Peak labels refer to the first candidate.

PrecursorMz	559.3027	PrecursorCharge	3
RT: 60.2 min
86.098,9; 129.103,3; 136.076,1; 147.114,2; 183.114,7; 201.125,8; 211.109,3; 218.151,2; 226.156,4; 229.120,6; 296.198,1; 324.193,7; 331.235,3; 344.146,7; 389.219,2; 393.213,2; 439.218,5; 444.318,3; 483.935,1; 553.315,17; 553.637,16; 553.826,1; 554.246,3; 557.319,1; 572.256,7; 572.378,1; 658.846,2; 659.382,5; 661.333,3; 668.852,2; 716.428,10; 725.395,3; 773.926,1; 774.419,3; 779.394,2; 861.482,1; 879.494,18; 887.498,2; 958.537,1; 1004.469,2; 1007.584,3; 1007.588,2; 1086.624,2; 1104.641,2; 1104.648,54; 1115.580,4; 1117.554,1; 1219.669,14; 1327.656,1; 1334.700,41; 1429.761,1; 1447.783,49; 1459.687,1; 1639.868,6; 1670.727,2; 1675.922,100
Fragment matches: y1 = 147.114 | y2 = 218.151 | y3 = 331.235 | y4 = 444.318 | y5 = 572.378 | y7 = 716.428 | y8 = 879.494 | y9 = 1007.588 | y10 = 1104.641 | y11 = 1219.669 | y12 = 1334.700 | y13 = 1447.783 | y14²⁺ = 773.926 | b2 = 229.120 | b5 = 572.256 | y1-H2O = 129.103 | y8-H2O = 861.482 | y10-H2O = 1086.624 | y12-H2O²⁺ = 658.846 | y13-H2O = 1429.761 | b2-H2O = 211.109 | b3-H2O = 324.193 | b4-H2O = 439.218 | b5-H2O = 554.246 | b7-H2O = 779.394 | b12-H2O = 1327.656 | a2 = 201.125 | internal-PK = 226.156 | internal-LDD = 344.146 | internal-PKY = 389.219 | internal-PKYGSQ = 661.333 | immonium L/I = 86.098 | immonium Y = 136.076
Best candidate: EVLDDPKYGSQILAK (confidence 99%)
PTMs: none | Elemental formula: C75H122N18O25 | Calculated monoisotopic mass: 1674.8829 Da | Share of listed intensity explained: 49% | Bond coverage: 13 of 14 | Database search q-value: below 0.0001 | Precursor neutral mass: 1674.886 Da | Order taken from the database: G9-S10

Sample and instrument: The sample was prepared from Pseudomonas fluorescens. For digestion, trypsin was used. Acquisition instrument: TripleTOF 6600.